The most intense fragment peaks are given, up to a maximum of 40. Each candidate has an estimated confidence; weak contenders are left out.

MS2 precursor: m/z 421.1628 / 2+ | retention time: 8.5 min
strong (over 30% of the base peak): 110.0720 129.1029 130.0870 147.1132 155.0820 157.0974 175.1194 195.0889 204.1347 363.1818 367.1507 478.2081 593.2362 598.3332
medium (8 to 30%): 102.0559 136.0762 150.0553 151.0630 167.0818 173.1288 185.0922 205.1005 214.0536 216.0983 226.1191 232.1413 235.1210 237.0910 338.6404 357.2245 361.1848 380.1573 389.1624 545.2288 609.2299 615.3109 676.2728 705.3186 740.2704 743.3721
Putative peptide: TM[+15.9949]DDMGR
How sure: very strong, 99%
Modifications: oxidation on M2
Chemical formula: C30H52N10O14S2
Calculated mass: 840.3106 Da
Error: +0.5 ppm
Intensity explained: 30%
Backbone bonds with an ion: 6 of 6
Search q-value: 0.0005
Protein: Amine oxidase [flavin-containing] B (MAOB, P27338)
Protein's organism: Homo sapiens
Observed mass: 840.311 Da
Order not fixed by the main ion series: none
Peak annotations: y5 at 593.2362; y1 at 175.1194; y3 at 363.1818; y4 at 478.2081; p-CH4SO 2+ at 389.1624; y2 at 232.1413; b2-CH4SO at 185.0922; y6-CH4SO at 676.2728; y6 at 740.2704

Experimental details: The sample analysed here came from Homo sapiens. Sample details: run type: pooled QC; method: Q Exactive HF-X, label-free data-dependent acquisition, unfractionated. Proteins were cut into peptides with trypsin. Fragmentation type: HCD.